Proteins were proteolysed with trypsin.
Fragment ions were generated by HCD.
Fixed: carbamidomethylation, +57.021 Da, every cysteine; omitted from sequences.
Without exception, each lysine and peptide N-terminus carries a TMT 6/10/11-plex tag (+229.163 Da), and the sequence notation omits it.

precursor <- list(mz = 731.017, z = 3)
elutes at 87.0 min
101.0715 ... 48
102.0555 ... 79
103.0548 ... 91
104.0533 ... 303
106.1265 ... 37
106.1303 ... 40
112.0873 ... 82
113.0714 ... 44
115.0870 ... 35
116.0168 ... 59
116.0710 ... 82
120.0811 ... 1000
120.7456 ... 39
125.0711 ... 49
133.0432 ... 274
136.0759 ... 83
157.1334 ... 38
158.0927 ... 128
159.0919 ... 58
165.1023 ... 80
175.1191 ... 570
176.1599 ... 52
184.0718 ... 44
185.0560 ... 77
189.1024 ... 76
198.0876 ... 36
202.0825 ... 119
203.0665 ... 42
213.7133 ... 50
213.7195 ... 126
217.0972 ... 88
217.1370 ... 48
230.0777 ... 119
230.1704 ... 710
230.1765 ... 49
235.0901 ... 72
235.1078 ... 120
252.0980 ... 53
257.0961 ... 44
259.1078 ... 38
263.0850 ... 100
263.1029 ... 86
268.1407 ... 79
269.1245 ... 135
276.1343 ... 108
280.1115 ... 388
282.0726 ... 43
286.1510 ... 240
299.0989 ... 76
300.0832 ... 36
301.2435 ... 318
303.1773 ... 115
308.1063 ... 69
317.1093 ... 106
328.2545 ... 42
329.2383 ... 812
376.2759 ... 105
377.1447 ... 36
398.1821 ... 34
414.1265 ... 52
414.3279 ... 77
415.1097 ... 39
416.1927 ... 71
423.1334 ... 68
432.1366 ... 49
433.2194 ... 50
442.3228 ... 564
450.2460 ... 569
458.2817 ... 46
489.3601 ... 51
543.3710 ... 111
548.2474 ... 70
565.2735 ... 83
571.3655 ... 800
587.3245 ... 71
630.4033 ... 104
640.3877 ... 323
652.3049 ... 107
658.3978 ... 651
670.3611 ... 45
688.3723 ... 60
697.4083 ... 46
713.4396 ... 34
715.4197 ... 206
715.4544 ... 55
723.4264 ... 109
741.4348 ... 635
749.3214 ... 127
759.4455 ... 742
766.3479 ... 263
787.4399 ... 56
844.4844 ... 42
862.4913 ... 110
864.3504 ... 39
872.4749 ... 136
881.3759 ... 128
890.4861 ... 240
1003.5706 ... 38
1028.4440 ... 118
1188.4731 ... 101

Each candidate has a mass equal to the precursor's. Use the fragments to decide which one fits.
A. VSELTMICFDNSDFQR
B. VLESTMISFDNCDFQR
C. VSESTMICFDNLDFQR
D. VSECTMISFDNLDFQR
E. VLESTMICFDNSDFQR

Selected: E, VLESTMICFDNSDFQR.

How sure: almost certain, 99%
Fragment assignments:
y1: 175.1191
y2: 303.1773
y3: 450.2460
y4: 565.2735
y5: 652.3049
y6: 766.3479
y7: 881.3759
y8: 1028.4440
y9: 1188.4731
b1: 329.2383
b2: 442.3228
b3: 571.3655
b4: 658.3978
b5: 759.4455
b6: 890.4861
b7: 1003.5706
y1-NH3: 158.0927
y2-NH3: 286.1510
y3-NH3: 433.2194
y4-NH3: 548.2474
y6-NH3: 749.3214
y7-NH3: 864.3504
b4-H2O: 640.3877
b5-H2O: 741.4348
b6-H2O: 872.4749
a1: 301.2435
a2: 414.3279
a3: 543.3710
a4: 630.4033
a6: 862.4913
internal NS-H2O: 184.0718
internal SD-H2O: 185.0560
internal NS: 202.0825
internal SD: 203.0665
internal DN: 230.0777
internal FD-CO: 235.1078
internal FD: 263.1029
internal FQ: 276.1343
internal CF-CO: 280.1115
internal DNS-H2O: 299.0989
internal CF: 308.1063
internal DNS: 317.1093
internal FDN: 377.1447
internal CFD: 423.1334
internal DNSD: 432.1366
immonium Q: 101.0715
immonium E: 102.0555
immonium M: 104.0533
immonium R-NH3: 112.0873
immonium F: 120.0811
immonium C(cam): 133.0432
whole tag: 230.1704